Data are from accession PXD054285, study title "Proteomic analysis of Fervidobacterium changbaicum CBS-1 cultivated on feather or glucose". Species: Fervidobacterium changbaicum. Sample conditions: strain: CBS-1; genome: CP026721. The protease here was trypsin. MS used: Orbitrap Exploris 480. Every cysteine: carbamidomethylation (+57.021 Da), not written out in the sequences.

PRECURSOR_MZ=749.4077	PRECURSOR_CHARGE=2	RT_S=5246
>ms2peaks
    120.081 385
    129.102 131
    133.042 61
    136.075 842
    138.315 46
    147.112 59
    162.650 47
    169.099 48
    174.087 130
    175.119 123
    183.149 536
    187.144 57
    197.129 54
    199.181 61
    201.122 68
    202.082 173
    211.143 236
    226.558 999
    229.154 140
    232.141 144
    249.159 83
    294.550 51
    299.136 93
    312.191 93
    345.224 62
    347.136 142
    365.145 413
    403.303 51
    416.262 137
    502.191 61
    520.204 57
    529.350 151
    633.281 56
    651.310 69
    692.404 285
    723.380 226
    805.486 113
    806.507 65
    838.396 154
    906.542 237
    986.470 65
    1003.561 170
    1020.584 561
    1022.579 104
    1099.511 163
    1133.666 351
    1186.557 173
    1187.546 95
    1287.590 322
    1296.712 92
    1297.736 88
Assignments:
ion	m/z
y1	175.119
y2	232.141
y3	345.224
y4	416.262
y5	529.350
y6	692.404
y7	805.486
y8	906.542
y9	1020.584
y10	1133.666
b2	202.082
b3	365.145
y9-NH3	1003.561
b3-H2O	347.136
a2	174.087
immonium Y	136.075
Peptide: NSYINTLYIAIGR
Match probability: 99%
Modifications: none
Theoretical neutral mass: 1496.7987 Da
Share of listed intensity explained: 44%
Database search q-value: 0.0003
From protein: DUF5666 domain-containing protein (CBS1_07550, A0ABX5QT40)
Residues: 95-107
Protein's organism: Fervidobacterium changbaicum
Neutral mass: 1496.801 Da
Termini: one end was not made by the enzyme
Order taken from the database: N1-S2